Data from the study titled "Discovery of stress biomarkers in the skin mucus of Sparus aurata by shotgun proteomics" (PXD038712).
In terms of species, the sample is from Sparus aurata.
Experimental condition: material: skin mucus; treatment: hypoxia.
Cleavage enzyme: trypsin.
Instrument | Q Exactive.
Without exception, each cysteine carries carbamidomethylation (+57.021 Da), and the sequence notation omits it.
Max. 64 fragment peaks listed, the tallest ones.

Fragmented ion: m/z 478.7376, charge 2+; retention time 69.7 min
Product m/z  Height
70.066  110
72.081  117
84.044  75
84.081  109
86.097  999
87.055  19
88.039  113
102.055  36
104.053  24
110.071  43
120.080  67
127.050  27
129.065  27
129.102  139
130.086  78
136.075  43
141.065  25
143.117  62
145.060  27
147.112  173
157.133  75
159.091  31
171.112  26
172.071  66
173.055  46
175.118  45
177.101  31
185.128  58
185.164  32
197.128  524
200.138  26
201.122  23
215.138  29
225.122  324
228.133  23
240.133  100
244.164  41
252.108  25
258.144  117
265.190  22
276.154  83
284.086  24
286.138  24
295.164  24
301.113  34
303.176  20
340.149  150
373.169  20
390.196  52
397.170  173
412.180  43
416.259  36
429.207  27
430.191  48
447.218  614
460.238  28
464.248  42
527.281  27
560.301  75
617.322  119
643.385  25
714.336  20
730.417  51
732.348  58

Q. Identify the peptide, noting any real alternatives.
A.
1. (-17.03)-QLDGLGNEK (prob. 0.99)

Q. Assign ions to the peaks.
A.
- y1, 147.11
- y2, 276.15
- y3, 390.20
- y4, 447.22
- y5, 560.30
- y6, 617.32
- y7, 732.35
- b2, 225.12
- b3, 340.15
- b4, 397.17
- y1-H2O, 129.10
- y1-NH3, 130.09
- y2-H2O, 258.14
- y3-NH3, 373.17
- y4-H2O, 429.21
- y4-NH3, 430.19
- y7-H2O, 714.34
- a1, 84.04
- a2, 197.13
- GL-CO internal, 143.12
- DG-CO internal, 145.06
- GL internal, 171.11
- GN internal, 172.07
- DG internal, 173.06
- GLG internal, 228.13
- LDG internal, 286.14
- GNE internal, 301.11
- K-NH3 immonium, 84.08
- L/I immonium, 86.10
- N immonium, 87.06
- D immonium, 88.04
- E immonium, 102.06

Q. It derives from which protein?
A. Keratin 5 (LOC115584555, A0A671UA90), residues 217 to 225; the same sequence is also encoded elsewhere (other genes: 2).